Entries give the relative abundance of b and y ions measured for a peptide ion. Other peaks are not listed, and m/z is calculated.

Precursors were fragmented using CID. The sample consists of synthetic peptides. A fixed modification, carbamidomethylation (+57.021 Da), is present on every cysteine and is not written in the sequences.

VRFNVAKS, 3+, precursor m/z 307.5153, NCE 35
- 517.288, 100 <b4>
- 333.184, 80 <y6 2+>
- 259.650, 45 <y5 2+>
- 411.235, 45 <y7 2+>
- 404.250, 43 <y4>
- 256.177, 32 <b2>
- 518.293, 30 <y5>
- 403.245, 27 <b3>
- 234.145, 25 <y2>
- 202.629, 20 <y4 2+>
- 106.050, 5 <y1>
- 344.200, 5 <b6 2+>
- 128.592, 2 <b2 2+>
- 153.095, 2 <y3 2+>

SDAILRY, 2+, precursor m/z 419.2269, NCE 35
- 451.266, 100 <y3>
- 635.388, 48 <y5>
- 387.187, 35 <b4>
- 656.373, 28 <b6>
- 564.350, 27 <y4>
- 203.066, 24 <b2>
- 274.103, 24 <b3>
- 182.081, 16 <y1>
- 338.182, 14 <y2>
- 500.271, 8 <b5>
- 328.690, 5 <b6 2+>
- 318.197, 3 <y5 2+>

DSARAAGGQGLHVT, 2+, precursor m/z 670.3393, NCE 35
- 561.276, 100 <b12 2+>
- 610.810, 77 <b13 2+>
- 984.486, 22 <b11>
- 612.826, 13 <y13 2+>
- 356.193, 3 <y3>
- 572.279, 3 <b6>
- 629.300, 3 <b7>
- 814.380, 3 <b9>
- 526.298, 2 <y5>
- 768.400, 2 <y8>
- 871.402, 2 <b10>
- 1121.545, 2 <b12>
- 501.242, 1 <b5>
- 569.310, 1 <y12 2+>
- 839.437, 1 <y9>
- 910.474, 1 <y10>

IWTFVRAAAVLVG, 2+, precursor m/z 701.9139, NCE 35
- 664.398, 100 <b12 2+>
- 614.864, 50 <b11 2+>
- 1115.636, 29 <b10>
- 558.322, 28 <b10 2+>
- 645.372, 10 <y12 2+>
- 288.192, 8 <y3>
- 945.531, 8 <b8>
- 1228.720, 8 <b11>
- 600.372, 7 <y7>
- 1016.568, 7 <b9>
- 458.297, 4 <y5>
- 647.355, 4 <b5>
- 387.260, 3 <y4>
- 1289.736, 3 <y12>
- 508.787, 2 <b9 2+>
- 1103.657, 2 <y11>
- 428.274, 1 <y9 2+>
- 756.473, 1 <y8>
- 803.456, 1 <b6>
- 874.493, 1 <b7>
- 1002.609, 1 <y10>

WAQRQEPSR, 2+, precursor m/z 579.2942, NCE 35
- 799.385, 100 <b6>
- 359.204, 77 <y3>
- 616.305, 16 <y5>
- 983.469, 14 <b8>
- 542.283, 13 <b4>
- 175.119, 9 <y1>
- 670.342, 8 <b5>
- 488.246, 7 <y4>
- 772.406, 6 <y6>
- 386.182, 4 <b3>
- 450.736, 4 <y7 2+>
- 486.254, 4 <y8 2+>
- 258.124, 3 <b2>
- 448.722, 2 <b7 2+>
- 492.238, 1 <b8 2+>

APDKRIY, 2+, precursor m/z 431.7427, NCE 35
- 396.224, 100 <y6 2+>
- 579.361, 21 <y4>
- 694.388, 18 <y5>
- 347.698, 14 <y5 2+>
- 284.124, 10 <b3>
- 341.206, 8 <b6 2+>
- 451.266, 6 <y3>
- 169.097, 4 <b2>
- 290.184, 3 <y4 2+>
- 568.320, 3 <b5>
- 182.081, 2 <y1>
- 295.165, 2 <y2>
- 412.219, 2 <b4>
- 791.441, 2 <y6>